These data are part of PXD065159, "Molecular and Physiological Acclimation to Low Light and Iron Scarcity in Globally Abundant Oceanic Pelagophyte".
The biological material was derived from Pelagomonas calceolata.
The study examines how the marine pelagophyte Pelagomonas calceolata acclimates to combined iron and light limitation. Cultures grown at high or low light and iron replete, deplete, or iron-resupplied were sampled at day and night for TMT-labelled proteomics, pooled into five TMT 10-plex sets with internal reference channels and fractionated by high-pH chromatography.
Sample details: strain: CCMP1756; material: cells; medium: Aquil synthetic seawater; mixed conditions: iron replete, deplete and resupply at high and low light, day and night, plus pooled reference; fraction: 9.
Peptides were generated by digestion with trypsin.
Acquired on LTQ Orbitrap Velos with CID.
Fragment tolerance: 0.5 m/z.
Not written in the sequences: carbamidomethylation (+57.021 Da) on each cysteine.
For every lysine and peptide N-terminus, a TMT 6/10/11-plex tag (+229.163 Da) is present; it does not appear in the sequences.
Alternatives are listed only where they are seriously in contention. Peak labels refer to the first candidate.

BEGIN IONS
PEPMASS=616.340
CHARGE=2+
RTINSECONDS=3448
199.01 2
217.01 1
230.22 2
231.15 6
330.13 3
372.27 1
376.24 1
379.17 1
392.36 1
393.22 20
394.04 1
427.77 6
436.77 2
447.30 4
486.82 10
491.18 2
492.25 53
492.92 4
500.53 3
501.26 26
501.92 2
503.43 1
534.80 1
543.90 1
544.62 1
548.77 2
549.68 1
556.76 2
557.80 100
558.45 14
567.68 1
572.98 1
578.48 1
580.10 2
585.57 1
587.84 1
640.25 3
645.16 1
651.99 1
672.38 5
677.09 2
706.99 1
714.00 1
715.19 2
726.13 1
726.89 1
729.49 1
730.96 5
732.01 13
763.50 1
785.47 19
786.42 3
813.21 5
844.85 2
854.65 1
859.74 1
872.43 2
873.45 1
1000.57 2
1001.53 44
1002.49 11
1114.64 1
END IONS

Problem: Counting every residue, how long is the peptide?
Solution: Its length is 10 residues.

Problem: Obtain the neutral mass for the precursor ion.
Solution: (m/z − 1.00728) × 2 = 1230.665 Da.

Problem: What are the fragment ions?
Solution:
231.15	y2 +LV
447.30	y4 +SE
500.53	b3 +AAQ
672.38	b5 +GD
785.47	b6 +I
1001.53	b8 +SE
786.42	b6 iso1
1002.49	b8 iso1

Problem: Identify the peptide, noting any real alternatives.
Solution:
* AAQGDISELV (99%)